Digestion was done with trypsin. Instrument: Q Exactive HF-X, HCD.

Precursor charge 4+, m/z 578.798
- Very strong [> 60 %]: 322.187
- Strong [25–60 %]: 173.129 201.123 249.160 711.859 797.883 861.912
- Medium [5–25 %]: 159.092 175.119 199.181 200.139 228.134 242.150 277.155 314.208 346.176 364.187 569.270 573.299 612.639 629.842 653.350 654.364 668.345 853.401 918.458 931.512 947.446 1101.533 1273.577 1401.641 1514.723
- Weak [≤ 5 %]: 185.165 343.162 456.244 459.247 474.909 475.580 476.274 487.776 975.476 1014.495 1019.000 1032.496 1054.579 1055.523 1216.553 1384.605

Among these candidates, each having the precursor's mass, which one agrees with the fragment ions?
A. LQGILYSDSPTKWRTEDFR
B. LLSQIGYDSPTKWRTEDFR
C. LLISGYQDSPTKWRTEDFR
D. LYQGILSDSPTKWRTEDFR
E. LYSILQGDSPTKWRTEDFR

LYSILQGDSPTKWRTEDFR, choice E.

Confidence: 0.99
Fragment matches:
  322.19 y2
  249.16 a2
  173.13 SI-CO internal
  797.88 y13^2
  201.12 SI internal
  711.86 y11^2
  861.91 y14^2
  918.46 y15^2
  853.40 y14-NH3^2
  346.18 b3-H2O
  277.16 b2
  159.09 W immonium
  175.12 y1
  242.15 LQ internal
  668.35 y10^2
  364.19 b3
  612.64 y15^3
  314.21 SIL internal
  474.91 y11^3